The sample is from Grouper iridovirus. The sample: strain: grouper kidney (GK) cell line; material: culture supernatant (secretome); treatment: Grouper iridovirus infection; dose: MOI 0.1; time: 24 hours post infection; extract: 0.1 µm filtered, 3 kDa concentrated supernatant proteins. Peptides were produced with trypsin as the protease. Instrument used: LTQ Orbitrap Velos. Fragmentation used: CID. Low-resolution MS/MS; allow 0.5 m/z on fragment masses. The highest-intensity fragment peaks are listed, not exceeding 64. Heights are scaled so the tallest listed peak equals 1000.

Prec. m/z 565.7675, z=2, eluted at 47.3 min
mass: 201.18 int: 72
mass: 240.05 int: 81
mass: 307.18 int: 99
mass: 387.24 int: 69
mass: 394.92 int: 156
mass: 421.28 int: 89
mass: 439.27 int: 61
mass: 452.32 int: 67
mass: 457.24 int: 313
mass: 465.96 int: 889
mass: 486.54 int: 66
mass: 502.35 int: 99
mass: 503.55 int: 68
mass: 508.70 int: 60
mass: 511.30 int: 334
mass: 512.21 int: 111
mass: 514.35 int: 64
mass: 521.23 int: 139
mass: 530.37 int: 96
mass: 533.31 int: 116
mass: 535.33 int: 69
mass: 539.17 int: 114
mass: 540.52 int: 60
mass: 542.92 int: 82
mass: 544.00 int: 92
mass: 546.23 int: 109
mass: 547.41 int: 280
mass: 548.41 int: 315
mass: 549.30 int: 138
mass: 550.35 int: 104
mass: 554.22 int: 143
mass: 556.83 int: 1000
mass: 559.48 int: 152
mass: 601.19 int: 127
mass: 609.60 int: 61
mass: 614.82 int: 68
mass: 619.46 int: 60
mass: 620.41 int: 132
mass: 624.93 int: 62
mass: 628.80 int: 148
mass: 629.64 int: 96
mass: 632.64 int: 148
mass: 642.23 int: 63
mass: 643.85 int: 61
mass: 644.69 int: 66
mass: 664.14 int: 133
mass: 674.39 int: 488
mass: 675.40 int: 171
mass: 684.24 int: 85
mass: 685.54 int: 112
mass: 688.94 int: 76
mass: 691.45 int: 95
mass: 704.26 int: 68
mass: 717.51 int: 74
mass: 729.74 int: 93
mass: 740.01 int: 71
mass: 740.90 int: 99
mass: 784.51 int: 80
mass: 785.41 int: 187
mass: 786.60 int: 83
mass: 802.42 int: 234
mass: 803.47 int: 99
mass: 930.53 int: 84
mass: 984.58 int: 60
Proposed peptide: AEKQYGFC[+57.0215]K 0.99
Elemental formula: C50H75N13O15S
Calculated mass: 1129.5226 Da
Explained intensity: 49%
Bond coverage: 7 of 8
From protein: Alpha-2-HS-glycoprotein (AHSG, P12763)
Protein positions: 223-231
Protein's organism: Bos taurus
Peptide ends: one end was not made by the enzyme
Order taken from the database: G6-F7
Assigned peaks: {"201.18": "b(2)", "307.18": "y(2)", "439.27": "b(4)-18", "457.24": "b(4)", "465.96": "y(7)(2+)", "511.30": "y(4)", "512.21": "y(4)+i", "530.37": "y(8)(2+)", "556.83": "p-18(2+)", "620.41": "b(5)", "674.39": "y(5)", "675.40": "y(5)+i", "785.41": "y(6)-17", "786.60": "y(6)-17+i", "802.42": "y(6)", "803.47": "y(6)+i", "930.53": "y(7)", "984.58": "b(8)"}